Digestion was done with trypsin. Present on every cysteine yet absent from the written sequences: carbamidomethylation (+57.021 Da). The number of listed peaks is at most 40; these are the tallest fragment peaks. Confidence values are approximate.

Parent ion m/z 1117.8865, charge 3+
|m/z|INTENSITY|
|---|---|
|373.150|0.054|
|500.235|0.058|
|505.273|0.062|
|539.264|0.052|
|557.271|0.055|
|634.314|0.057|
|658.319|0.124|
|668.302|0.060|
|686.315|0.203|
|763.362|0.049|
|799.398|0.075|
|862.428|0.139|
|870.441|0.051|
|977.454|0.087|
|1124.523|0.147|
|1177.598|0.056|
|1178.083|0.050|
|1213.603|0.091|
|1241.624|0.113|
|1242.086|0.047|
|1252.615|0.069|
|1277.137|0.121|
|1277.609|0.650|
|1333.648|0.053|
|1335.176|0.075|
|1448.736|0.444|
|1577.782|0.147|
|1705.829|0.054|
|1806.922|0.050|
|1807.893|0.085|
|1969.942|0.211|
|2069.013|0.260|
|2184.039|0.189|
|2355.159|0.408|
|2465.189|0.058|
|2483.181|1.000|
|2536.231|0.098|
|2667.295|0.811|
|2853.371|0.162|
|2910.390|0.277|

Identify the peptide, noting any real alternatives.
ALEEGWIAGAGIDVYTQEPVKFDVEESTAAR
Confidence in the match: 0.99
Also possible: none close

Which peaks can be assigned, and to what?
int(EGW) at 373.150, b5 at 500.235, y5 at 505.273, y6 at 634.314, a6 at 658.319, b6-H2O at 668.302, b6 at 686.315, y7 at 763.362, b7 at 799.398, y8 at 862.428, b8 at 870.441, y9 at 977.454, y10 at 1124.523, y23^2 at 1241.624, y11 at 1252.615, y24^2 at 1277.137, y13 at 1448.736, y14 at 1577.782, y15 at 1705.829, y17 at 1969.942, y18 at 2069.013, y19 at 2184.039, y23-NH3 at 2465.189, y24-NH3 at 2536.231

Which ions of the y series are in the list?
y5, y6, y7, y8, y9, y10, y11, y13, y14, y15, y17, y18, y19, y23 and y24.

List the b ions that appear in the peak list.
b5, b6, b7 and b8.